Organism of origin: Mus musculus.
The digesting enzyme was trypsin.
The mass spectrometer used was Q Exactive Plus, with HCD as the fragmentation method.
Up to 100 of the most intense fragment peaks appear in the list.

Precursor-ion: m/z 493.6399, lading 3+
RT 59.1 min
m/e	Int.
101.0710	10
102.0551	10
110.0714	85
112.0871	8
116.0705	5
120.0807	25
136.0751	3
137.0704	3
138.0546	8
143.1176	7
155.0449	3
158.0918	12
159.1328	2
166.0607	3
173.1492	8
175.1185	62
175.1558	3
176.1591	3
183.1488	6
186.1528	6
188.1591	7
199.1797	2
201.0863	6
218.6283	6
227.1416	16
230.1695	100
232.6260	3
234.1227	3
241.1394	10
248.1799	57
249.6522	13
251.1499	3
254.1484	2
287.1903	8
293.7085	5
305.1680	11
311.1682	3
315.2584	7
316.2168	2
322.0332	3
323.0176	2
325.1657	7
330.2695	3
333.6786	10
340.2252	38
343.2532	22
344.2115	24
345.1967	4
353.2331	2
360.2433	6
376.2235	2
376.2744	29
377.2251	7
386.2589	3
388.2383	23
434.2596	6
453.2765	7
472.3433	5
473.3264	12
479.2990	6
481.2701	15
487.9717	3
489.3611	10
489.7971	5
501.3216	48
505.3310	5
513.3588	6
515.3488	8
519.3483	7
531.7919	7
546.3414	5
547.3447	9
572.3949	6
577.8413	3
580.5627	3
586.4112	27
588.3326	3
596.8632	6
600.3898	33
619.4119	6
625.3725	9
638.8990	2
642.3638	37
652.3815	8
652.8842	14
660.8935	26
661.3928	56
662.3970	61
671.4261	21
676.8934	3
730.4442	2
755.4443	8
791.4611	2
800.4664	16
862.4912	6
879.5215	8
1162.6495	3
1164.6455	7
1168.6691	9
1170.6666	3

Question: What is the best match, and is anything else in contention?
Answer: [TMT6plex]-GTLVAEFK[TMT6plex]R
Probability correct: 0.99
Also possible: n/a

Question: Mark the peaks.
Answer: 230.1695 is intact tag; 175.1185 is y1; 501.3216 is b3; 340.2252 is y3(2+); 600.3898 is b4; 120.0807 is immonium F; 388.2383 is b2; 671.4261 is b5; 800.4664 is b6; 158.0918 is y1-NH3; 473.3264 is a3; 102.0551 is immonium E; 112.0871 is immonium R-NH3; 515.3488 is y2-NH3; 879.5215 is y5; 287.1903 is b1; 572.3949 is a4; 360.2433 is a2; 596.8632 is y8(2+); 862.4912 is y5-NH3; 489.7971 is y6(2+); 546.3414 is y7(2+); 791.4611 is y4-NH3

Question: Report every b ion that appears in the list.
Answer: b1, b2, b3, b4, b5 and b6.

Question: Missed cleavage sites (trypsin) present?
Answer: 1 in total, after K8.